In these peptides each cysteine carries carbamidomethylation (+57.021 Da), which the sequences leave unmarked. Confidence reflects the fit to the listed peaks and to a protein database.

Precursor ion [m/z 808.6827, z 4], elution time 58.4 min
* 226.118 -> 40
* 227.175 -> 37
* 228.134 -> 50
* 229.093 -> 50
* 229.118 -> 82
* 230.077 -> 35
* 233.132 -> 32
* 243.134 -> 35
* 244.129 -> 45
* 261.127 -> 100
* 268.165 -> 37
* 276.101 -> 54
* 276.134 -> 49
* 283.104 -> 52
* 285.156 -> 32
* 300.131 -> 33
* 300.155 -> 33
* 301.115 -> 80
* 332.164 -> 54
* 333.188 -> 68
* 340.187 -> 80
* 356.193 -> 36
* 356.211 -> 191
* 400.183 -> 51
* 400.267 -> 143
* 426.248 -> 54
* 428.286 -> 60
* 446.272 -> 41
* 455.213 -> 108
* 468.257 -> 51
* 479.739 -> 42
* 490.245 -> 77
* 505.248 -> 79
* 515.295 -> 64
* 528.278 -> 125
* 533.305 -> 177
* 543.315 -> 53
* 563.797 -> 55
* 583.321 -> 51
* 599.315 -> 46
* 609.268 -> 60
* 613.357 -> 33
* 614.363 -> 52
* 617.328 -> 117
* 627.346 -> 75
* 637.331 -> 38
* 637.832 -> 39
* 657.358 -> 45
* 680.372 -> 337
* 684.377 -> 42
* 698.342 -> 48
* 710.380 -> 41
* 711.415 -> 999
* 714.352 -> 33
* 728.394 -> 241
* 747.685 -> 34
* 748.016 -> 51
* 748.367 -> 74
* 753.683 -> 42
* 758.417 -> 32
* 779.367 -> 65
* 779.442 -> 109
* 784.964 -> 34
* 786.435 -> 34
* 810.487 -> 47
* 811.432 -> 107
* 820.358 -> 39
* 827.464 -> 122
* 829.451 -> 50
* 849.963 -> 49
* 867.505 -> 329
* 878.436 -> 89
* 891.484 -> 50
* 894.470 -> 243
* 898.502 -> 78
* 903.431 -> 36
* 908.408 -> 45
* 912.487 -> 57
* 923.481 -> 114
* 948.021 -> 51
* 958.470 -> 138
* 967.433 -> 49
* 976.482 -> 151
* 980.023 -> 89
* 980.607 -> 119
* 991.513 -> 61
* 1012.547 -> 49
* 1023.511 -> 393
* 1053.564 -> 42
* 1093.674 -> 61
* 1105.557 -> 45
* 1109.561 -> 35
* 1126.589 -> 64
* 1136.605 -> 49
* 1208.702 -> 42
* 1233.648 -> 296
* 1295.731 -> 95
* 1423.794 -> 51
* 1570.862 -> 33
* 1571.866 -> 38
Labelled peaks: y3 +RPK at 400.267, y4 +D at 515.295, y5 +V at 614.363, y6 +P at 711.415, y6^2 at 356.211, y7 +V at 810.487, y8 +G at 867.505, y10 +IL at 1093.674, y11 +D at 1208.702, y12 +S at 1295.731, y13 +Q at 1423.794, y14 +F at 1570.862, y15^2 +Q at 849.963, y16^2 +M[Oxidation] at 923.481, y17^2 +L at 980.023, y18^2 +F at 1053.564, b4 at 428.286, b5 +D at 543.315, b7 +GG at 657.358, b8 +A at 728.394, b9 +V at 827.464, b10 +A at 898.502, b11 +N at 1012.547, b12 +N at 1126.589, b12^2 at 563.797, b13^2 +F at 637.331, y16-64^2 at 891.484, y17-64^2 at 948.021, b8-18 at 710.380, b12-17 at 1109.561, int. GAV at 228.134, int. DGG at 230.077, int. VAN at 285.156, int. ANN at 300.131, int. DGGA at 301.115, int. AVAN at 356.193, int. PVDR at 468.257, b13^2 13C at 637.832, y14 13C at 1571.866
Top hit: SLKVDGGAVANNFLM[Oxidation]QFQSDILGVPVDRPK (99%)
PTMs: oxidation on M15
Precursor mass error: +8.0 ppm
Matched intensity: 44%
Cleavages seen: 22 of 29
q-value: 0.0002
Protein match: Glycerol kinase (glpK, F4LVR2)
Residues: 403-432
Species: Tepidanaerobacter acetatoxydans
Order not fixed by the main ion series: S1-V4, R28-K30

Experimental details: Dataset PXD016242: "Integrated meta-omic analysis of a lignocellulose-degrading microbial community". Experimental condition: organism: SEM1b microbial consortium (Ruminiclostridium thermocellum, Coprothermobacter proteolyticus, Methanothermobacter thermautotrophicus and others); material: cells from culture; medium: spruce cellulose medium; time: 23 h. Digestion: trypsin. Acquisition: HCD on Q Exactive.